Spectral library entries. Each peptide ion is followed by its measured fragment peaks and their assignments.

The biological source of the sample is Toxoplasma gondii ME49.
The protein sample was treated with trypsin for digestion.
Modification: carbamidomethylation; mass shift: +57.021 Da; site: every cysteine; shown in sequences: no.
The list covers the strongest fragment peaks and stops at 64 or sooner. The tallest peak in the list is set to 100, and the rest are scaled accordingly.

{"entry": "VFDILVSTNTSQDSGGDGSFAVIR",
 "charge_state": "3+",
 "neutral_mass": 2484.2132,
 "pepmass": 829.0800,
 "peak_mz": [978.501, 1065.538, 1180.561, 605.378, 778.711, 175.119, 783.132, 883.711, 362.171, 811.239, 993.466, 820.447, 933.966, 884.463, 1395.647, 412.187, 687.408, 809.407, 1308.618, 219.150, 749.431, 753.697, 625.753, 679.757, 860.067, 952.516, 747.169, 1213.598, 980.491, 690.655, 743.853, 841.472, 748.397, 880.145, 715.013, 957.956, 489.263, 1008.782, 738.876, 718.914, 503.246, 1244.600, 1054.490, 216.098, 228.134, 689.888, 998.482, 1214.083, 780.726, 707.875, 1222.588, 213.160, 921.478, 660.556, 962.222, 771.016, 588.339, 543.318, 272.172, 840.747, 258.143, 796.869, 658.090, 688.642],
 "i": [100, 78, 73, 66, 66, 62, 59, 59, 58, 52, 52, 49, 49, 49, 48, 47, 46, 46, 46, 45, 44, 43, 43, 43, 42, 42, 41, 41, 41, 41, 41, 40, 40, 40, 39, 39, 38, 38, 38, 38, 38, 37, 37, 37, 36, 35, 35, 35, 34, 34, 34, 33, 33, 33, 32, 32, 32, 31, 31, 31, 31, 31, 31, 30],
 "label": ["y10", "y11", "y12", "y5", "", "y1", "", "", "b3", "", "", "", "", "", "y14", "", "b6", "", "y13", "a2", "y7", "", "", "", "", "", "", "", "", "", "", "", "", "", "", "", "", "", "", "", "", "", "", "", "", "", "", "", "", "", "", "", "y9", "", "", "", "b5", "", "", "", "", "y16-H2O++", "", ""]}
Estimated probability: 0.99

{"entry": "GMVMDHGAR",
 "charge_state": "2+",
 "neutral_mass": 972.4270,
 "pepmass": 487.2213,
 "peak_mz": [686.304, 189.069, 440.236, 393.190, 555.264, 785.373, 343.655, 175.119, 803.366, 288.138, 161.074, 443.282, 470.316, 831.433, 732.329, 478.234, 645.295, 171.113, 469.222, 303.178, 203.121, 469.304, 334.650, 760.395, 588.273, 278.135, 434.715, 471.008, 646.353, 243.116, 845.507, 412.457, 814.406, 517.309, 458.710, 276.166, 294.641, 258.164, 159.088, 246.156, 366.657, 231.117, 398.182, 389.250, 214.119, 426.230, 651.280, 242.150, 669.279, 452.220, 463.220, 259.139, 620.309, 481.264, 485.285, 430.749, 315.169, 380.194, 287.172, 422.239, 389.151, 446.225, 257.161, 561.264],
 "i": [100, 70, 69, 69, 64, 58, 41, 35, 34, 34, 33, 28, 28, 27, 23, 23, 22, 21, 20, 18, 18, 17, 15, 14, 13, 11, 10, 10, 10, 10, 9, 9, 9, 9, 9, 8, 8, 8, 8, 7, 7, 7, 7, 7, 7, 7, 7, 7, 7, 7, 7, 6, 6, 6, 6, 6, 6, 6, 6, 6, 6, 6, 5, 5],
 "label": ["y6", "b2", "y4", "y7++", "y5", "y7", "y6++", "y1", "", "b3", "a2", "", "", "", "", "", "", "", "", "y3", "int. MV-CO", "", "y6-H2O++", "", "", "y5++", "", "", "", "", "", "", "", "", "y8++", "", "", "", "", "y2", "", "int. MV", "", "", "", "", "", "", "y6-NH3", "", "", "", "", "", "", "", "", "", "", "", "", "", "", ""]}
Estimated probability: 0.99

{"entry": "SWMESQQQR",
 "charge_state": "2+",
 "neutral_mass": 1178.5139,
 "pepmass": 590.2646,
 "peak_mz": [906.410, 274.119, 775.369, 246.124, 646.327, 187.086, 175.119, 559.294, 405.159, 261.090, 585.799, 889.382, 431.236, 303.177, 888.400, 453.709, 572.222, 585.276, 758.343, 565.767, 575.269, 573.263, 687.388, 692.343, 586.880, 586.681, 542.270, 757.358, 581.838, 541.276, 694.326, 560.274, 233.096, 629.300, 546.749, 687.032, 642.502, 534.271, 379.683, 682.607, 791.701, 158.093, 687.515, 594.284, 663.320, 538.235, 231.097, 639.955, 581.781, 348.122, 587.080, 692.678, 323.666, 886.963, 581.259, 155.082, 582.312, 290.132, 229.098, 606.642, 705.364, 247.144, 159.092, 498.905],
 "i": [100, 66, 55, 46, 39, 13, 9, 9, 7, 6, 5, 5, 4, 4, 4, 3, 3, 3, 3, 3, 3, 3, 3, 3, 3, 3, 3, 3, 3, 3, 3, 3, 2, 2, 2, 2, 2, 2, 2, 2, 2, 2, 2, 2, 2, 2, 2, 2, 2, 2, 2, 2, 2, 2, 2, 2, 2, 2, 2, 2, 2, 2, 2, 2],
 "label": ["y7", "b2", "y6", "a2", "y5", "", "y1", "y4", "b3", "int. ME", "", "y7-NH3", "y3", "y2", "y7-H2O", "y7++", "", "", "y6-NH3", "", "", "", "", "", "", "", "y4-NH3", "y6-H2O", "", "", "", "", "int. ME-CO", "y5-NH3", "y8++", "", "", "", "", "", "", "y1-NH3", "", "", "", "y8-NH3++", "", "", "", "int. MES", "", "", "y5++", "", "prec-H2O++", "", "", "", "", "", "", "", "W immonium", ""]}
Estimated probability: 0.99

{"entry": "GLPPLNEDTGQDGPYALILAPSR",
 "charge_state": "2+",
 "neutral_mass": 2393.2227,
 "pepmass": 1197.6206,
 "peak_mz": [1112.566, 359.204, 1157.670, 1067.464, 1103.559, 430.241, 1259.084, 1002.371, 1006.402, 1077.532, 656.409, 1091.307, 1091.656, 1272.698, 793.408, 1457.778, 1268.512, 1080.218, 1064.040, 543.327, 1074.008, 1069.739, 1199.764, 1491.394, 1019.357, 1720.874, 1673.856, 1019.785, 966.174, 966.470, 964.380, 978.563, 1254.415, 1591.679, 918.197, 926.789, 882.392, 422.240, 1231.221, 1096.832, 1188.628, 1521.208, 1612.765, 1111.943, 666.311, 1098.578, 950.078, 978.984, 1272.116, 902.390, 994.480, 1076.805, 1707.777, 1110.022, 1189.106, 972.258, 268.166, 841.130, 1082.717, 1206.583, 1069.382, 936.798, 1331.669, 988.940],
 "i": [100, 9, 8, 6, 5, 4, 4, 3, 3, 3, 3, 3, 3, 3, 3, 3, 2, 2, 2, 2, 2, 2, 2, 2, 2, 2, 2, 2, 2, 2, 2, 2, 2, 2, 2, 2, 2, 2, 2, 2, 2, 2, 2, 2, 2, 2, 2, 2, 2, 2, 2, 2, 2, 2, 2, 1, 1, 1, 1, 1, 1, 1, 1, 1],
 "label": ["y21++", "y3", "y11", "", "y21-H2O++", "y4", "", "", "", "", "y6", "", "", "y12", "", "y14", "", "", "y20++", "y5", "", "", "", "", "", "", "y16", "", "", "", "", "", "", "", "", "", "", "int. PPLN", "", "", "", "", "", "", "int. PPLNED", "", "", "", "", "", "b10", "", "", "", "prec-NH3++", "", "b3", "", "", "", "", "", "", ""]}
Estimated probability: 0.99